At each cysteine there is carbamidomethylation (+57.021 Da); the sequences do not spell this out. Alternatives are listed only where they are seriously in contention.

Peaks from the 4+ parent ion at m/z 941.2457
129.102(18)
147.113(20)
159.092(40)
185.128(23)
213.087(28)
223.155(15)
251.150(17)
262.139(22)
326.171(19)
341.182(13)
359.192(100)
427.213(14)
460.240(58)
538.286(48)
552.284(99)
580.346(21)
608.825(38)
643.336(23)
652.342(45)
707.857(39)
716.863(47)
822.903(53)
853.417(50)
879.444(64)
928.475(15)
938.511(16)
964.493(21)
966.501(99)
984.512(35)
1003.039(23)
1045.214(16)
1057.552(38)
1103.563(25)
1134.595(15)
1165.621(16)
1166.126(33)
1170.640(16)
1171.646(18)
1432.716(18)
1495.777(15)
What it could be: {"LDRPQNELHLSEPDLPLWLSTHLADIQAVTPDK": "99%"}
Modifications: none
Calculated monoisotopic mass: 3760.9424 Da
Intensity explained: 91%
Bonds covered: 17 of 32
Source protein: Sensor protein RstB (rstB, P18392)
Position in protein: 268-300
Taxon: Escherichia coli
Precursor neutral mass: 3760.954 Da
Fragment assignments: y1-18 at 129.102 | y1 at 147.113 | imm W at 159.092 | LA internal at 185.128 | PD internal at 213.087 | LH-28 internal at 223.155 | LH internal at 251.150 | y2 at 262.139 | PDL internal at 326.171 | y3-18 at 341.182 | y3 at 359.192 | b7^2+ at 427.213 | y4 at 460.240 | b9^2+ at 552.284 | b10^2+ at 608.825 | b11-18^2+ at 643.336 | b11^2+ at 652.342 | b12-18^2+ at 707.857 | b12^2+ at 716.863 | b14^2+ at 822.903 | b7 at 853.417 | b15^2+ at 879.444 | a8 at 938.511 | b25^3+ at 964.493 | b8 at 966.501 | b17^2+ at 984.512 | y18^2+ at 1003.039 | y10 at 1057.552 | b9 at 1103.563 | y21^2+ at 1165.621 | y21^2+ iso1 at 1166.126 | y11 at 1170.640 | y11 iso1 at 1171.646 | b12 at 1432.716 | y14 at 1495.777

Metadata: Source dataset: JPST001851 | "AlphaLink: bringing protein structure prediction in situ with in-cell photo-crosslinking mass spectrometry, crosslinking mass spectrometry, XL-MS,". Origin (species): Escherichia coli. Sample conditions: run type: fraction series; strain: K12; material: cells; treatment: photo-leucine labelling and in-cell UV crosslinking; dose: 0.75 mM photo-leucine; time: 22 h growth; medium: M9 minimal medium with 0.2% glucose; extract: membrane fraction, crosslinked peptides enriched by SCX and SEC; fraction: SCX20_SEC6. The proteins were cleaved with trypsin. Spectra were acquired on Orbitrap Fusion Lumos.